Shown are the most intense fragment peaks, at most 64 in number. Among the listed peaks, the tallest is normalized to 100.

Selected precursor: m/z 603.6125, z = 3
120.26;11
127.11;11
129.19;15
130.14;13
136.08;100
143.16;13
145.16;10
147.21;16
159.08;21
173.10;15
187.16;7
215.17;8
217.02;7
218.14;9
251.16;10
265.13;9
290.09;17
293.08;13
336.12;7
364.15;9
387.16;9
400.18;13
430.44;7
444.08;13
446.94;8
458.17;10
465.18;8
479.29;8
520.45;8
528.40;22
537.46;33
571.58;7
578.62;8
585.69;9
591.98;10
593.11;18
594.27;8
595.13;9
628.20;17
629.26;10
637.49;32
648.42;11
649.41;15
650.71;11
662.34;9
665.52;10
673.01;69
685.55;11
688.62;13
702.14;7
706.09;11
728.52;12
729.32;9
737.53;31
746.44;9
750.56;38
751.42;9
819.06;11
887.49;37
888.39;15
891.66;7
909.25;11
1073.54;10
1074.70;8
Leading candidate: GDYEAAEWHTAVNFAK
Confidence in the match: confident, 99%
Modified residues: none
Calculated mass: 1807.8166 Da
Precursor error: -0.5 ppm
Share of listed intensity explained: 55%
Cleavages seen: 11 of 15
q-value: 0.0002
Protein match: DUF3775 domain-containing protein (BK022_18110, A0A1S1P395)
Organism: Methylorubrum extorquens
Measured neutral mass: 1807.816 Da
Order not shown by the fragments: G1-D2, A6-E7, A11-V12, N13-F14
Explained peaks:
120.26;11 F immonium
127.11;11 unassigned
129.19;15 unassigned
130.14;13 unassigned
136.08;100 Y immonium
143.16;13 unassigned
145.16;10 a2
147.21;16 y1
159.08;21 W immonium
173.10;15 b2
187.16;7 unassigned
215.17;8 unassigned
217.02;7 unassigned
218.14;9 y2
251.16;10 unassigned
265.13;9 unassigned
290.09;17 unassigned
293.08;13 unassigned
336.12;7 b3
364.15;9 unassigned
387.16;9 unassigned
400.18;13 unassigned
430.44;7 unassigned
444.08;13 unassigned
446.94;8 unassigned
458.17;10 unassigned
465.18;8 b4
479.29;8 y4
520.45;8 unassigned
528.40;22 unassigned
537.46;33 y9(2+)
571.58;7 unassigned
578.62;8 unassigned
585.69;9 unassigned
591.98;10 unassigned
593.11;18 unassigned
594.27;8 unassigned
595.13;9 unassigned
628.20;17 unassigned
629.26;10 unassigned
637.49;32 y11(2+)
648.42;11 unassigned
649.41;15 y6
650.71;11 unassigned
662.34;9 unassigned
665.52;10 unassigned
673.01;69 y12(2+)
685.55;11 unassigned
688.62;13 unassigned
702.14;7 unassigned
706.09;11 unassigned
728.52;12 y13-H2O(2+)
729.32;9 unassigned
737.53;31 y13(2+)
746.44;9 unassigned
750.56;38 y7
751.42;9 y7+i
819.06;11 y14(2+)
887.49;37 y8
888.39;15 y8+i
891.66;7 unassigned
909.25;11 unassigned
1073.54;10 y9
1074.70;8 y9+i

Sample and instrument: organism=Methylorubrum extorquens PA1. Sample conditions: strain: PA1; material: bacterial cells. Peptides were produced with trypsin as the protease. Which instrument and fragmentation? Orbitrap Fusion and HCD. Expect fragment mass errors of up to 0.5 m/z.